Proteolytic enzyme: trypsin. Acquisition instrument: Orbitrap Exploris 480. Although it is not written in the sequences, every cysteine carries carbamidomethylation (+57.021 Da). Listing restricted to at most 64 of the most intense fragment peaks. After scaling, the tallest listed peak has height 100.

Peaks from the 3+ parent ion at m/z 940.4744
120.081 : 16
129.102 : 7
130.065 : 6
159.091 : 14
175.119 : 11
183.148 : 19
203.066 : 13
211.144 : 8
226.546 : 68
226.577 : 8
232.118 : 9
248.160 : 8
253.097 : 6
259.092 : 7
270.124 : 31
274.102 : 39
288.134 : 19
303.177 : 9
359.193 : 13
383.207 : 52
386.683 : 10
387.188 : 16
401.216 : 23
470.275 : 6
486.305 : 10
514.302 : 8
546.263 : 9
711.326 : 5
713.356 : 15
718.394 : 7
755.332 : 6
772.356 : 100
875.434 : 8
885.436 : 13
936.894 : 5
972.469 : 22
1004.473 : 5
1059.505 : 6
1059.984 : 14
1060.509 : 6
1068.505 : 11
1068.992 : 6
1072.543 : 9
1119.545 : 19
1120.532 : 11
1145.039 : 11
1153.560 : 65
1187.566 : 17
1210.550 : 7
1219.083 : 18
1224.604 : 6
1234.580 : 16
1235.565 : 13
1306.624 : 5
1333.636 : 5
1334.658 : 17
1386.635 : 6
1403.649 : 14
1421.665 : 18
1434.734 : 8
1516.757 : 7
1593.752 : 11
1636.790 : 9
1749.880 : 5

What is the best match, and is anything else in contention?
1) WTIIPPFKNEPYVDFSIPENEQR - secure, 99%

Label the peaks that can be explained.
120.081 -> Imm-F, 159.091 -> Imm-W, 175.119 -> y1, 183.148 -> int. IP-CO, 211.144 -> int. IP, 270.124 -> b2-H2O, 288.134 -> b2, 303.177 -> y2, 383.207 -> b3-H2O, 386.683 -> y6++, 401.216 -> b3, 470.275 -> int. PPFK, 486.305 -> a4, 514.302 -> b4, 546.263 -> y4, 713.356 -> int. PPFKNE, 755.332 -> y6-NH3, 772.356 -> y6, 885.436 -> y7, 972.469 -> y8, 1119.545 -> y9, 1145.039 -> y19-NH3++, 1153.560 -> y19++, 1234.580 -> y10, 1333.636 -> y11, 1593.752 -> y13

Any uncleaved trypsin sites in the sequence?
The sequence shows 1: after K8.

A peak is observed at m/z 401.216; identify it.
m/z 401.216 = b3; the first 3 residues (WTI), charge 1+.

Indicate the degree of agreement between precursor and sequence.
By calculation the m/z is 940.4728, which means an error of +1.7 ppm.